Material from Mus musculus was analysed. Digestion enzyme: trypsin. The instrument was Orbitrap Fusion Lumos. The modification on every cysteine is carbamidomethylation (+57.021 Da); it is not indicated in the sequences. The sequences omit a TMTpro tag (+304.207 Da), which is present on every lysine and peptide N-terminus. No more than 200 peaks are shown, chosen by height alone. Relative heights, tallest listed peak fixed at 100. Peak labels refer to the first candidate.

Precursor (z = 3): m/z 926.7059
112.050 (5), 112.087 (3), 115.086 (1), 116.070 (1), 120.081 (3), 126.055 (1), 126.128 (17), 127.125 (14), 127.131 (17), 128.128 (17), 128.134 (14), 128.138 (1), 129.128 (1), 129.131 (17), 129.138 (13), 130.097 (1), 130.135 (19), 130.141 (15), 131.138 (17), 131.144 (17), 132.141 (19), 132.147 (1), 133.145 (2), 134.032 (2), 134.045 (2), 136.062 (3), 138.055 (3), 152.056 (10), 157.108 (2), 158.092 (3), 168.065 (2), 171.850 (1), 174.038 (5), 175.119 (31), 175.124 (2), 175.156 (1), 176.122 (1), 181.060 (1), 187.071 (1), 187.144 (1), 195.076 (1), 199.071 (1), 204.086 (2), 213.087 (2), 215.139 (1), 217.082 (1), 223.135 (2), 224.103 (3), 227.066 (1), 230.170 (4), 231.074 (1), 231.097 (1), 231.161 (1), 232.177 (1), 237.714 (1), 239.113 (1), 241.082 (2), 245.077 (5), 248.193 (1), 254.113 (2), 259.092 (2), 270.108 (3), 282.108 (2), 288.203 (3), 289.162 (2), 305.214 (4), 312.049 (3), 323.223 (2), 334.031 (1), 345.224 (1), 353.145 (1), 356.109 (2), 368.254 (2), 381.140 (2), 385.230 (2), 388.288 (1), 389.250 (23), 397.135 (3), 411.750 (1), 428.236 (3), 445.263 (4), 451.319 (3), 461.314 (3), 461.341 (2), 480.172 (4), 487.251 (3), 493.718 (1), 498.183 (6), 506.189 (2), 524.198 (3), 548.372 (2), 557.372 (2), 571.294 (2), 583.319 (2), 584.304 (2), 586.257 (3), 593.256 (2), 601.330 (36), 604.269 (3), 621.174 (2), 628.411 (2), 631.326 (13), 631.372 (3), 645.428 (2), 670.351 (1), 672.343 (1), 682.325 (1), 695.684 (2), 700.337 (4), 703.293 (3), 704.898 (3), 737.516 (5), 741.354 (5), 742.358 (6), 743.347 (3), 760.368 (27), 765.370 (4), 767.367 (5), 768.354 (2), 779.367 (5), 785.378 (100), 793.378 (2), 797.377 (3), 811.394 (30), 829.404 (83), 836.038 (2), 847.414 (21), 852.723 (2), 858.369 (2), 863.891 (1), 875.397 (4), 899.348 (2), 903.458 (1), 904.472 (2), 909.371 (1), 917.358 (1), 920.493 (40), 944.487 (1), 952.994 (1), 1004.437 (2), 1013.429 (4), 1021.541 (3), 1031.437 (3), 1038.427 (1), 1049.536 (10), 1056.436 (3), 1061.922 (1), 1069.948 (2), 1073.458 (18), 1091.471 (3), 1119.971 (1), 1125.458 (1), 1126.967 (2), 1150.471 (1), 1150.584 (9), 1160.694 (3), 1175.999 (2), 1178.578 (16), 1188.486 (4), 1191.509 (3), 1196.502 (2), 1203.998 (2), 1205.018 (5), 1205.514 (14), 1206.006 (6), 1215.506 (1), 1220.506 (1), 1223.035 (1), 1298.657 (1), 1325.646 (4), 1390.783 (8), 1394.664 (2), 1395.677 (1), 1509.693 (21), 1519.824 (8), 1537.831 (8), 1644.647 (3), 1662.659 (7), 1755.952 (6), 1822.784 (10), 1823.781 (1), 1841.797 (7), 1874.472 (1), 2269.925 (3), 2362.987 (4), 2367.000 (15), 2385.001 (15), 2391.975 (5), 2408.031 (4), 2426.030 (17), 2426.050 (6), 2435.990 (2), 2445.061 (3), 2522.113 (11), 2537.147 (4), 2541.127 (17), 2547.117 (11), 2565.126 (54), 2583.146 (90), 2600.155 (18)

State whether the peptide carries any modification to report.
Yes: phosphorylation on S9 and phosphorylation on S11.

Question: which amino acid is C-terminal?
Arginine, symbol R.

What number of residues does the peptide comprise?
Residue count: 20.

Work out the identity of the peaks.
112.09: Imm-R-NH3; 120.08: Imm-F; 126.13: reporter; 127.13: reporter; 127.13: reporter; 128.13: reporter; 128.13: reporter; 128.14: reporter; 129.13: reporter; 129.13: reporter; 129.14: reporter; 130.14: reporter; 130.14: reporter; 131.14: reporter; 131.14: reporter; 132.14: reporter; 132.15: reporter; 133.15: reporter; 157.11: y1-H2O; 158.09: y1-NH3; 175.12: y1; 176.12: y1 13C; 223.14: y4²⁺; 231.16: b1²⁺; 305.21: tag ion; 323.22: b3²⁺; 428.24: y4-NH3; 445.26: y4; 461.31: b1; 493.72: y9-H2O²⁺; 557.37: b2-NH3; 628.41: b3-NH3; 631.33: y6; 742.36: y7-H2O; 743.35: y7-NH3; 760.37: y7; 858.37: y8-NH3; 875.40: y8; 903.46: b5-NH3; 920.49: b5; 1004.44: y9; 1021.54: a6; 1049.54: b6; 1073.46: y10-H3PO4; 1150.58: a7; 1178.58: b7; 1188.49: y11-H3PO4; 1325.65: b8; 1394.66: b9-H3PO4; 1395.68: b9-H3PO4 13C; 1509.69: b10-H3PO4

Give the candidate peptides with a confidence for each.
{"RIACDEEFS(ph)DS(ph)EDEGEGGRR": 0.99}

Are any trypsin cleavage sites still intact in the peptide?
2, on the C-terminal side of R1 and R19.

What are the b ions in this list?
b1, b3, b5, b6, b7 and b8.

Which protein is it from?
Histone deacetylase 2 (Hdac2, P70288), residues 414 to 433.